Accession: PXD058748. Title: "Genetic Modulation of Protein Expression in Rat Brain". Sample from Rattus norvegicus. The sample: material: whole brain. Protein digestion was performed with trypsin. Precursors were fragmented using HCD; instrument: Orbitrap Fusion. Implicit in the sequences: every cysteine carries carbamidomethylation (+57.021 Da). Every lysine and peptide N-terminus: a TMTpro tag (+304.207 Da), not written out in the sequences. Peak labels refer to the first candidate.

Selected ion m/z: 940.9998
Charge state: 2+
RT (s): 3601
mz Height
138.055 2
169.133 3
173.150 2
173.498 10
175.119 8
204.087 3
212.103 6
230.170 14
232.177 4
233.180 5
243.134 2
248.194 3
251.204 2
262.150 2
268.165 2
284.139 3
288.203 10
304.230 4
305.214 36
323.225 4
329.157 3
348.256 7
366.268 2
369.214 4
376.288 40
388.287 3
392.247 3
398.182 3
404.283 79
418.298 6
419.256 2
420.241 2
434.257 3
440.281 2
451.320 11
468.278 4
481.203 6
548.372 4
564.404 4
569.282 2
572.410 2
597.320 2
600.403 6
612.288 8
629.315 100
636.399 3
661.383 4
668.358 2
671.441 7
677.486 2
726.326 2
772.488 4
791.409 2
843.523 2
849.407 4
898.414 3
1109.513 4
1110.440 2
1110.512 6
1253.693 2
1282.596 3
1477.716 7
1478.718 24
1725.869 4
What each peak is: 175.119 y1 | 212.103 internal PN | 268.165 internal PVA | 284.139 internal PW | 305.214 intact tag | 329.157 y3-NH3 | 369.214 internal PVAT | 376.288 a1 | 398.182 internal PWN | 404.283 b1 | 481.203 internal PNPGD | 572.410 a3 | 600.403 b3 | 612.288 y5-NH3 | 629.315 y5 | 671.441 b4 | 726.326 y6-H2O | 772.488 b5 | 898.414 y8 | 1109.513 y10 | 1110.512 y10 iso1 | 1477.716 y14
Putative IDs:
1. VPVATPNPGDPWNGR (near certain, 99%)
PTMs: only the fixed ones
Formula: C78[13C]7H130N22[15N]2O24
Calculated monoisotopic mass: 1879.9865 Da
Bonds covered: 7 of 14
Protein: E3 ubiquitin-protein ligase CBL (Cbl, A0A8I6G3R2)
Position in protein: 597-611
Organism: Rattus norvegicus
Observed mass: 1879.985 Da
Order taken from the database: P2-V3, P6-N7, P8-D10, P11-G14